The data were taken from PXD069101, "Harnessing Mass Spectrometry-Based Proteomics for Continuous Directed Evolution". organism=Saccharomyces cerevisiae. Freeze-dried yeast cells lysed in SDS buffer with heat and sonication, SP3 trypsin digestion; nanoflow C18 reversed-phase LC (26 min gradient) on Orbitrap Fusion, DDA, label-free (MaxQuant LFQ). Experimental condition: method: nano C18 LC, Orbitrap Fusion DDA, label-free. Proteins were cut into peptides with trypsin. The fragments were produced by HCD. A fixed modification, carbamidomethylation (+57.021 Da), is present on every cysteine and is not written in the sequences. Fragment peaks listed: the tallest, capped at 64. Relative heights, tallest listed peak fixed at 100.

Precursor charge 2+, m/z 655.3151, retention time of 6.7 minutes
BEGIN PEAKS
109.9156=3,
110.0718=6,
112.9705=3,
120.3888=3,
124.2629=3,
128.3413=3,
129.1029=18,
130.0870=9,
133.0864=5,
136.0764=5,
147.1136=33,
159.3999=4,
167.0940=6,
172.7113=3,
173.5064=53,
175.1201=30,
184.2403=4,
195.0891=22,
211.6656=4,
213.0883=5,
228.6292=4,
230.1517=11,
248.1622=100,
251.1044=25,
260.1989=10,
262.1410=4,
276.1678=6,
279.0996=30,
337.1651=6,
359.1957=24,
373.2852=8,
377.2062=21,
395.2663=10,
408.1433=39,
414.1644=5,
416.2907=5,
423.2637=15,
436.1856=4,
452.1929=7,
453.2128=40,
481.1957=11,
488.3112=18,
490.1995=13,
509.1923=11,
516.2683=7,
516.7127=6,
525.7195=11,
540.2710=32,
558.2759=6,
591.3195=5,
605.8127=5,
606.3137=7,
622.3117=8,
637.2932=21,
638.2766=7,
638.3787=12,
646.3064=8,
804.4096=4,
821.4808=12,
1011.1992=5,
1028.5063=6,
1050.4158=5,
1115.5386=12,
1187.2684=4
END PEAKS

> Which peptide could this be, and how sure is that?
GHSSHDEQTAIK, firm

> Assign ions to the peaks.
147.11 y1, 195.09 b2, 129.10 y1-18, 490.20 b9^2+, 1115.54 y10, 481.20 b9-18^2+, 525.72 b10^2+, 260.20 y2, 130.09 y1-17, 646.31 precursor-18^2+, 167.09 a2, 110.07 imm(H), 558.28 y10^2+, 516.71 b10-18^2+, 1028.51 y9, 1050.42 b10, 804.41 y7

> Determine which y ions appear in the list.
y1, y2, y7, y9 and y10.